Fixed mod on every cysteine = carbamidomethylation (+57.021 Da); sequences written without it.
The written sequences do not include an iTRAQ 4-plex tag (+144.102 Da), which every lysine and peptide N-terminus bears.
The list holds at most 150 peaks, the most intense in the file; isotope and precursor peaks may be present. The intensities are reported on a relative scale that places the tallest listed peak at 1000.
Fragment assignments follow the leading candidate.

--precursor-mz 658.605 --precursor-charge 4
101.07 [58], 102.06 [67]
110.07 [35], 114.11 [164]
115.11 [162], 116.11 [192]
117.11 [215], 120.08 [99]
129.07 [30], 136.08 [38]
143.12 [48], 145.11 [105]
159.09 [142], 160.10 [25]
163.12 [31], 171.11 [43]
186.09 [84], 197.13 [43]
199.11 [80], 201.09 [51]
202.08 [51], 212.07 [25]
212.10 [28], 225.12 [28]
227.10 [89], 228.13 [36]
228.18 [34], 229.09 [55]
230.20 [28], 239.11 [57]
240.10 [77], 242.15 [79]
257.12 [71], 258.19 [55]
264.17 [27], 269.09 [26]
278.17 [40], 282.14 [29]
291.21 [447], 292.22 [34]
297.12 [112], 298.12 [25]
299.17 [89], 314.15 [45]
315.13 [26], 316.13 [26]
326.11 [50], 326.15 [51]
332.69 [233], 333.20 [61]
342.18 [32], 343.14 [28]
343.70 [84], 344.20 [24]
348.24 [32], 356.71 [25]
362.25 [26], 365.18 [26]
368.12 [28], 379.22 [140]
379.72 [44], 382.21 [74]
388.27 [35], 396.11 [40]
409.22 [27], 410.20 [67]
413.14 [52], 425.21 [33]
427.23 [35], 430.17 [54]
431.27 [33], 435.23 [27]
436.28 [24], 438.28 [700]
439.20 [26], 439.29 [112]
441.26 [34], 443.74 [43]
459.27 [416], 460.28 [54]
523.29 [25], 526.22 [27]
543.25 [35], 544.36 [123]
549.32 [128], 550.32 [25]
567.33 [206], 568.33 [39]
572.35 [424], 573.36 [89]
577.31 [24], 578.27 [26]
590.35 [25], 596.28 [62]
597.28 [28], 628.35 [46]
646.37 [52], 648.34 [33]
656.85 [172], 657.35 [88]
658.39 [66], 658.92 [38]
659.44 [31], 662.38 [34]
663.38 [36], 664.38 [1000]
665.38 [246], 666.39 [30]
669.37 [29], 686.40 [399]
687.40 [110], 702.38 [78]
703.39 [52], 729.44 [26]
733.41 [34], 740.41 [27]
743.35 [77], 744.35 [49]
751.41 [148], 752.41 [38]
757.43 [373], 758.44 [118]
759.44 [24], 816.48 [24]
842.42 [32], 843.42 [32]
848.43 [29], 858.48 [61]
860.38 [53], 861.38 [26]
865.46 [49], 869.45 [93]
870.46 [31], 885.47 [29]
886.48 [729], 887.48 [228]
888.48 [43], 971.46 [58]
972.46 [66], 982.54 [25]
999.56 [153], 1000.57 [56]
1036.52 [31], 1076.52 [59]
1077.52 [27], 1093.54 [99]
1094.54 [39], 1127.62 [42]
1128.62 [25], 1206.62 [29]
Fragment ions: 291.21 [y1 +K], 438.28 [y2 +F], 567.33 [y3 +E], 664.38 [y4 +P], 332.69 [y4^2], 751.41 [y5 +S], 865.46 [y6 +N], 1036.52 [y8 +GN], 1093.54 [y9 +G], 1206.62 [y10 +L], 258.19 [b1 +I], 459.27 [b3 +SN], 572.35 [b4 +I], 686.40 [b5 +N], 757.43 [b6 +A], 886.48 [b7 +E], 999.56 [b8 +I], 1127.62 [b9 +Q], 549.32 [y3-18], 646.37 [y4-18], 733.41 [y5-18], 848.43 [y6-17], 1076.52 [y9-17], 441.26 [b3-18], 669.37 [b5-17], 740.41 [b6-17], 869.45 [b7-17], 982.54 [b8-17], 230.20 [a1], 431.27 [a3], 544.36 [a4], 729.44 [a6], 858.48 [a7], 143.12 [internal GL-28], 171.11 [internal GL], 186.09 [internal NA], 199.11 [internal PE-28], 201.09 [internal AE], 202.08 [internal SN], 227.10 [internal PE], 228.13 [internal NI], 229.09 [internal NN], 242.15 [internal IQ], 257.12 [internal QQ], 297.12 [internal NAE-18], 299.17 [internal INA], 314.15 [internal QQG], 315.13 [internal NAE], 316.13 [internal NNS], 342.18 [internal NIN], 343.14 [internal GGNN], 427.23 [internal IQQG], 101.07 [imm. Q], 102.06 [imm. E], 120.08 [imm. F], 145.11 [cleaved tag], 114.11 [reporter], 115.11 [reporter], 116.11 [reporter], 117.11 [reporter], 292.22 [y1 iso1], 298.12 [internal NAE-18 iso1], 333.20 [y4^2 iso1], 439.29 [y2 iso1], 460.28 [b3 iso1], 550.32 [y3-18 iso1], 568.33 [y3 iso1], 573.36 [b4 iso1], 665.38 [y4 iso1], 666.39 [y4 iso2], 687.40 [b5 iso1], 752.41 [y5 iso1], 758.44 [b6 iso1], 759.44 [b6 iso2], 870.46 [b7-17 iso1], 887.48 [b7 iso1], 888.48 [b7 iso2], 1000.57 [b8 iso1], 1077.52 [y9-17 iso1], 1094.54 [y9 iso1], 1128.62 [b9 iso1]
Match: ISNINAEIQQGLLGGNNSPEFK
Chance of being right: 0.99
Modifications: only the fixed ones; Calculated mass: 2630.3908 Da; From protein: Sperm equatorial segment protein 1 (Spesp1, Q9D5A0); Location: 263-284; Organism: Mus musculus; Precursor neutral mass: 2630.391 Da

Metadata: The sample is from Mus musculus. Sample conditions: material: sperm; itraq mix: Cmtm4 knockout and wild type. The protease used was trypsin. Instrument = Q Exactive.